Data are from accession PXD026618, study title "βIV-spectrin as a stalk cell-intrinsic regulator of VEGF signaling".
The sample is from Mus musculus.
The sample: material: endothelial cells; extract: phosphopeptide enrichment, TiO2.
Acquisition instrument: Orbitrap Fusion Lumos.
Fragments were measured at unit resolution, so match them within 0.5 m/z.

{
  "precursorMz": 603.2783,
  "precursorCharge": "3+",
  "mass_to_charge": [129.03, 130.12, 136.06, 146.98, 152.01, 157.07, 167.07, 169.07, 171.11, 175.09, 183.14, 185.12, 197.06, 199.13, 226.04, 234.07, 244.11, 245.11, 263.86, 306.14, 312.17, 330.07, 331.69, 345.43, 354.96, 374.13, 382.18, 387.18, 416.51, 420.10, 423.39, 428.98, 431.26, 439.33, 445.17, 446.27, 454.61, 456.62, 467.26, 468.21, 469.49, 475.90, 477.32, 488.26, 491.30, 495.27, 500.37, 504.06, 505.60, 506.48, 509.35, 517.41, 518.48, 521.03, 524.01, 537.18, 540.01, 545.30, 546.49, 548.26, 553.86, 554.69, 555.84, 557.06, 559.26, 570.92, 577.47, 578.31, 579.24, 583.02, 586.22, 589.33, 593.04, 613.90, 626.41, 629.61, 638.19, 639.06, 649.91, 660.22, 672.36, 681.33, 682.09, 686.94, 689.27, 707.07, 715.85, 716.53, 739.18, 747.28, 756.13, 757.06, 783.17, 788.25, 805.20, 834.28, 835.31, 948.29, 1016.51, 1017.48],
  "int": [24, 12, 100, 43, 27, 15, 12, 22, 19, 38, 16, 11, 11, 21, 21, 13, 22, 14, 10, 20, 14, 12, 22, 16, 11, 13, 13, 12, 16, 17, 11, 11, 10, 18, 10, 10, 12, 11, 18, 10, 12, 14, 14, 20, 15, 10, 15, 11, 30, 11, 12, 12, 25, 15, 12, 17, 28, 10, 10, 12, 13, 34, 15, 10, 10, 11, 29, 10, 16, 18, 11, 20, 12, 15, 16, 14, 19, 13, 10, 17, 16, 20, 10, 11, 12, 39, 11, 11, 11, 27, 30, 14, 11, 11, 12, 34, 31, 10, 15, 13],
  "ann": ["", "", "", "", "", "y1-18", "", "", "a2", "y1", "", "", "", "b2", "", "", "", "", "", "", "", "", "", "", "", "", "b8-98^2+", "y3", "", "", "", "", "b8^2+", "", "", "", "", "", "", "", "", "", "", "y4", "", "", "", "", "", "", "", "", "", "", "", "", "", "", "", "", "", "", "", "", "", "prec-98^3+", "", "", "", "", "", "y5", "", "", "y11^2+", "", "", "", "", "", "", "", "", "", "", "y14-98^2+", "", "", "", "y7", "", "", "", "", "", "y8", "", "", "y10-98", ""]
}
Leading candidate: TPVASTHS(+79.97)ISSATTPDR
Conf.: moderate, 65%
Next best: TPVAS(+79.97)THSISSATTPDR (very weak, 20%); TPVAST(+79.97)HSISSATTPDR (very weak, 10%)
Too few site-determining ions to place the modification firmly.
Protein match: MAP/microtubule affinity-regulating kinase 3 (Mark3, Q03141)
Organism: Mus musculus
Neutral mass: 1806.813 Da